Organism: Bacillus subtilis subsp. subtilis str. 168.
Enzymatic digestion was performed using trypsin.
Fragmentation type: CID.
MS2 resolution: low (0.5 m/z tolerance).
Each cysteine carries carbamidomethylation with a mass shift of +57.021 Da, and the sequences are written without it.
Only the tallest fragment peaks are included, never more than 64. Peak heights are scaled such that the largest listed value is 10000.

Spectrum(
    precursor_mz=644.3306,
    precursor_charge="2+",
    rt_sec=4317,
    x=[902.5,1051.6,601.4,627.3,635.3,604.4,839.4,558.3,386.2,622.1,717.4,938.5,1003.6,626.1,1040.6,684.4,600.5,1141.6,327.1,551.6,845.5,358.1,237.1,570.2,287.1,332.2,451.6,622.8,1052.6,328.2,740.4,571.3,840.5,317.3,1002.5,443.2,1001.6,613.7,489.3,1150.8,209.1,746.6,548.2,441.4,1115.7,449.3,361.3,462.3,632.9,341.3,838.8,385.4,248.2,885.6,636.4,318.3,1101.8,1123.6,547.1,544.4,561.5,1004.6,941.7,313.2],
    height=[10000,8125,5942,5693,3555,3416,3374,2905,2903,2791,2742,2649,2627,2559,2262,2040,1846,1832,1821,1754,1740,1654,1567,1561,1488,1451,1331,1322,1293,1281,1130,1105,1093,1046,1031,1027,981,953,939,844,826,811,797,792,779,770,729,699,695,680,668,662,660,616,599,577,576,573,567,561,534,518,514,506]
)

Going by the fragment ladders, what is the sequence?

Precursor at m/z 644.3306 and 2+, hence neutral mass 1286.647 Da.

y ions in order from the C-terminus, measured from water plus a proton (19.018):
y2 248.2: +229.2 = a gap, perhaps D + N, or K/Q + T
y3 361.3: +113.1 = L/I
y4 489.3: +128.0 = K/Q
y5 604.4: +115.1 = D
y6 717.4: +113.0 = L/I
y7 845.5: +128.1 = K/Q
y8 902.5: +57.0 = G
y9 1001.6: +99.1 = V
y10 1115.7: +114.1 = N
MH+ exceeds the last y ion by 172.0, corresponding to a gap, perhaps A + T, or D + G

Stepping through the b ions from the N-terminus, beginning from a proton (1.007):
b? 287.1: +286.1 = an unassigned stretch
b? 386.2: +99.1 = V
b? 443.2: +57.0 = G
b? 684.4: +241.2 = a gap, perhaps K/Q + L/I
b? 1040.6: +356.2 = an unassigned stretch
b? 1141.6: +101.0 = T
Remainder from the last b ion to MH+ minus water: 128.0 = K/Q

From these steps alone: [172.0 Da]NVG(K/Q)LD(K/Q)LT(K/Q). Mass does not tell L from I, so L stands for either.

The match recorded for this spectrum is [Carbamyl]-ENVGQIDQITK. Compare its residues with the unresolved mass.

The gap of 172.0 is [Carbamyl]-E, calculated 172.048.
Whole peptide: calculated 1286.647 Da, measured 1286.647.

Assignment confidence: probable
Peaks accounted for: {"y8": 902.5, "precursor-H2O²⁺": 635.3, "y5": 604.4, "y10²⁺": 558.3, "b3": 386.2, "y6": 717.4, "b9": 1040.6, "b6": 684.4, "b10": 1141.6, "y7": 845.5, "b2": 287.1, "b4": 443.2, "y9": 1001.6, "y4": 489.3, "y10": 1115.7, "y3": 361.3, "y2": 248.2, "y8-NH3": 885.6, "b10-H2O": 1123.6}